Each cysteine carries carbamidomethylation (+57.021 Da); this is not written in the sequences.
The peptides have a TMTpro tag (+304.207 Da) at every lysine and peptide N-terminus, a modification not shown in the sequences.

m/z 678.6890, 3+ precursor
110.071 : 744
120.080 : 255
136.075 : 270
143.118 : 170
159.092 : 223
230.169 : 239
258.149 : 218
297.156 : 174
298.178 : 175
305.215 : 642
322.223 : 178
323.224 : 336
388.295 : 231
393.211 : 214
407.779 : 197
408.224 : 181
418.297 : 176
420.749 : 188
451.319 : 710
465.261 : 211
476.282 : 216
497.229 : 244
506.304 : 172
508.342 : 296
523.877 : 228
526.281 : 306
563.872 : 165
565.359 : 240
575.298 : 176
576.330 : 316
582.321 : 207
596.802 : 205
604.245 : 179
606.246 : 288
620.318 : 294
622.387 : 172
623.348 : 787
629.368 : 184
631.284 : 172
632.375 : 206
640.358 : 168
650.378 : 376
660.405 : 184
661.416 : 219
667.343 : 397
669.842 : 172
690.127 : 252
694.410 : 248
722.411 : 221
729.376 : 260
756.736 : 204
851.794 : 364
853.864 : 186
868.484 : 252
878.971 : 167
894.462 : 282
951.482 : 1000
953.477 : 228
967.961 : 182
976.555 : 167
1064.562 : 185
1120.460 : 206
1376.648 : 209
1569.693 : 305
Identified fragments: 451.319 y1 +K | 508.342 y2 +G | 622.387 y3 +N | 476.282 b2 +NG | 623.348 b3 +F | 722.411 b4 +V | 894.462 b6 +GD | 951.482 b7 +G | 1064.562 b8 +I | 953.477 y6-NH3 | 120.080 imm. F | 305.215 whole tag
Sequence: NGFVGDGISTCNGK (prob. 0.99)
Modifications: only the fixed ones | Formula: C74[13C]14H142N20[15N]4O28S | Calculated mass: 2033.0497 Da | Explained intensity: 29% | From protein: Stabilin-1 (STAB1, Q9NY15) | Protein positions: 2311-2324 | Observed mass: 2033.045 Da

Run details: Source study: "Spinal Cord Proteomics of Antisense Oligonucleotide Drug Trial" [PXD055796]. The specimen is from Homo sapiens. Sample conditions: run type: fraction series; material: spinal cord tissue; extract: high-pH reversed-phase peptide fraction; fraction: 87. Proteins were subjected to digestion with trypsin. Mass spectrometer Orbitrap Astral, fragmentation HCD.